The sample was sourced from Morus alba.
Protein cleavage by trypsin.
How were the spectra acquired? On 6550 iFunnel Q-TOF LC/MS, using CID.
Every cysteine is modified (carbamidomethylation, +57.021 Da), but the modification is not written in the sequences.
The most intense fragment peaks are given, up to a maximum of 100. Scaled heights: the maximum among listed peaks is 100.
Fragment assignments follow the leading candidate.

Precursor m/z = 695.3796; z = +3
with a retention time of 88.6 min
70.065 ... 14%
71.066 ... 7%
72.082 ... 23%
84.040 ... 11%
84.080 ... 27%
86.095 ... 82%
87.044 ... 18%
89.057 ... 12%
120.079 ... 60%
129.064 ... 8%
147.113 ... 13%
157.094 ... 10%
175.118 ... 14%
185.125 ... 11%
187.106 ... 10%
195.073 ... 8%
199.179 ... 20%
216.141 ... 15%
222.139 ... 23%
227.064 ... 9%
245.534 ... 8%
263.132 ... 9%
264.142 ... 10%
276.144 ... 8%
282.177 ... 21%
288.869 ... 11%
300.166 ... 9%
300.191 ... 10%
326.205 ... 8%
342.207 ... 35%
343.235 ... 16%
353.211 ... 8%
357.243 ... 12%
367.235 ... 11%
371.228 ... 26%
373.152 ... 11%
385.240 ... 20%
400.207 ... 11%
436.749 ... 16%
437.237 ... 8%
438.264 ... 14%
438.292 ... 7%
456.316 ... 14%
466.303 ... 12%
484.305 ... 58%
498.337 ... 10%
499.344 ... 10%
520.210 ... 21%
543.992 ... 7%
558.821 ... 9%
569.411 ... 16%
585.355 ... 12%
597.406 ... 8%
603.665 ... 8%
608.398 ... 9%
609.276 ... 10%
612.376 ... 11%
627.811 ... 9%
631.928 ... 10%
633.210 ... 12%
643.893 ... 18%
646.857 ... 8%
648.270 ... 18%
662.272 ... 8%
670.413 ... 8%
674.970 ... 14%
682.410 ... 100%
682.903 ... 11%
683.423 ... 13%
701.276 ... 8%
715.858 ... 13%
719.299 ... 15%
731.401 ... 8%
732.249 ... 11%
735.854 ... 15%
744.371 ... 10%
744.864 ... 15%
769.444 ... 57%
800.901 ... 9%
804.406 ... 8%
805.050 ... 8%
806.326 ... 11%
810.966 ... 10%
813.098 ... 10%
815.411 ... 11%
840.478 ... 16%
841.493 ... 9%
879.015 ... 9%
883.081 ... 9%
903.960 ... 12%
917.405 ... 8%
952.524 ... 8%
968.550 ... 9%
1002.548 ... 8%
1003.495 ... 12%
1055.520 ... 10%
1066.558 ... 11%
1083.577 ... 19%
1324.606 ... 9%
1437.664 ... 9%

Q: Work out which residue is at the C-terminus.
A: Lysine (K).

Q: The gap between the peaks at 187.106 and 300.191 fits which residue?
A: Difference 113.085, in line with leucine or isoleucine (L/I) (residue mass 113.084).

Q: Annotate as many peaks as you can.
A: y(1) +K at 147.113, y(5) at 585.355, y(6) +P at 682.410, y(7) +S at 769.444, y(8) +A at 840.478, y(9) +Q at 968.550, y(10) +D at 1083.577, y(13)++ +AEF at 715.858, y(14)++ +G at 744.371, y(15)++ +L at 800.901, b(2) +VS at 187.106, b(3) +I at 300.191, b(4) +A at 371.228, b(5) +I at 484.305, b(6) +L at 597.406, y(10)-NH3 at 1066.558, y(14)-NH3++ at 735.854, b(3)-H2O at 282.177, b(4)-H2O at 353.211, b(5)-H2O at 466.303, a(4) at 343.235, a(5) at 456.316, internal GA at 129.064, internal PPEL at 437.237, imm P at 70.065, imm V at 72.082, imm K-NH3 at 84.080, imm L/I at 86.095, imm F at 120.079

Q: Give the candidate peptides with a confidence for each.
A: {"VSIAILGAEFDQASPPELVK": "99%"}

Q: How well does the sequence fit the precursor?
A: That is an error of -1.5 ppm, since the calculated m/z is 695.3807.

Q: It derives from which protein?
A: Dienelactone hydrolase domain-containing protein (L484_010042, W9RWJ6, Morus notabilis), residues 163 to 182.

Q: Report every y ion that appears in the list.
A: y1, y5, y6, y7, y8, y9, y10, y13, y14 and y15.